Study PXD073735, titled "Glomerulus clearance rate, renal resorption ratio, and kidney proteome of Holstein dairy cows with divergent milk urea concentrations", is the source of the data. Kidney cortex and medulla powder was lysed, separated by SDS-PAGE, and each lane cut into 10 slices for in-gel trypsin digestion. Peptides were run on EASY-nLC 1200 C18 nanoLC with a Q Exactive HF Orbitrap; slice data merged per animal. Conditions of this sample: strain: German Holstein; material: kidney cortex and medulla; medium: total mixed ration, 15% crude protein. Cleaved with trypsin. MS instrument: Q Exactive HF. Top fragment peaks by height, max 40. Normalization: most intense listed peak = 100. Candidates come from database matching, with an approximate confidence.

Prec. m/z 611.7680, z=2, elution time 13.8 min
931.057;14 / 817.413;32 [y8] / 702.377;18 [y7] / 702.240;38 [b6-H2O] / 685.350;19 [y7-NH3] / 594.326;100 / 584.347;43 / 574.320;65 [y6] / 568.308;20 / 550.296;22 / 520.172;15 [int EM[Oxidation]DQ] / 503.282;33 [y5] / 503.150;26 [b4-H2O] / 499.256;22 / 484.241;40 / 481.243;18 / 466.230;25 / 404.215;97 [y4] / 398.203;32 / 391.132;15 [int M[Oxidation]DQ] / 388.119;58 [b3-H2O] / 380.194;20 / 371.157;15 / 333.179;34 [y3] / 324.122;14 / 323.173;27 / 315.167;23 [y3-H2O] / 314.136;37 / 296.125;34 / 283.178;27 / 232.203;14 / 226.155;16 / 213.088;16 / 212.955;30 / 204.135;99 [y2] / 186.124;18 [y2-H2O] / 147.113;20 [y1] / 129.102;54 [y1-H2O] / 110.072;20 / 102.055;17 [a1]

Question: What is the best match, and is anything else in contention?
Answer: EEM[Oxidation]DQAVAEGK
Probability: 0.99
Other candidates: nothing close

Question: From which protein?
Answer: Bifunctional coenzyme A synthase (COASY, E1BEL9), residues 453 to 463.

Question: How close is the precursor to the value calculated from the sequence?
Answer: From the calculated m/z, 611.7664, an error of +2.5 ppm follows.